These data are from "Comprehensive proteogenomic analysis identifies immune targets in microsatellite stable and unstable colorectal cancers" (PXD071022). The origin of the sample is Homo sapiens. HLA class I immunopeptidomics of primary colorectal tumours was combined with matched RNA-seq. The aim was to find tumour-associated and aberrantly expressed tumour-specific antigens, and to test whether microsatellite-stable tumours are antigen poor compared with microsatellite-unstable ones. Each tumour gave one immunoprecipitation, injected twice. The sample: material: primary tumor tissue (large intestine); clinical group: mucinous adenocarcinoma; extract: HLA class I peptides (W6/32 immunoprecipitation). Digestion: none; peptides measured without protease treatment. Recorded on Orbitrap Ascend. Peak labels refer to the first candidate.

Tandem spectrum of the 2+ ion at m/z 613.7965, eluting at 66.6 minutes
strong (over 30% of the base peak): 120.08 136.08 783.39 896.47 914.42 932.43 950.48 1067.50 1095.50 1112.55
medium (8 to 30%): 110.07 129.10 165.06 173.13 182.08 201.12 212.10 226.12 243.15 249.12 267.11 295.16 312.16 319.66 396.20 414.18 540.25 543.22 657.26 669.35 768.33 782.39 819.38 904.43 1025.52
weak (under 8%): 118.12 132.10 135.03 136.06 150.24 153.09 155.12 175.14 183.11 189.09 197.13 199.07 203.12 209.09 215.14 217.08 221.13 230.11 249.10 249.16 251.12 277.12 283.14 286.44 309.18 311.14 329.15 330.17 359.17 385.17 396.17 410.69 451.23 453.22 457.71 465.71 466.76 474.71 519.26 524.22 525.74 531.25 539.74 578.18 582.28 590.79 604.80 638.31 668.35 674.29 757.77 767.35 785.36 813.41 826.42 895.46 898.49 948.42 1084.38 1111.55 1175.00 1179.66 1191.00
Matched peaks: 132.10 = y1, 295.16 = y2, 813.41 = y6, 950.48 = y7, 277.12 = b2, 414.18 = b3, 543.22 = b4, 657.26 = b5, 785.36 = b6, 932.43 = b7, 1095.50 = b8, 531.25 = y8-H2O^2+, 396.17 = b3-H2O, 767.35 = b6-H2O, 768.33 = b6-NH3, 914.42 = b7-H2O, 457.71 = b7-H2O^2+, 539.74 = b8-NH3^2+, 249.12 = a2, 904.43 = a7, 1067.50 = a8, 243.15 = internal NK, 249.10 = internal EH-H2O, 267.11 = internal EH, 283.14 = internal FY-CO, 311.14 = internal FY, 519.26 = internal ENKF, 110.07 = immonium H, 120.08 = immonium F, 136.08 = immonium Y
Interpretation: FEHENKFYI
Match confidence: near certain
Mods: none; Chemical formula: C59H79N13O16; Monoisotopic mass: 1225.5768 Da; Bonds covered: 7 of 8; Taxon: Homo sapiens
Further peaks fit a co-eluting peptide: LSEINKPNFY/2 at m/z 612.82, with 182.08 = y1, 201.12 = b2, 329.15 = y2, 330.17 = b3, 540.25 = y4, 668.35 = y5, 782.39 = y6, 895.46 = y7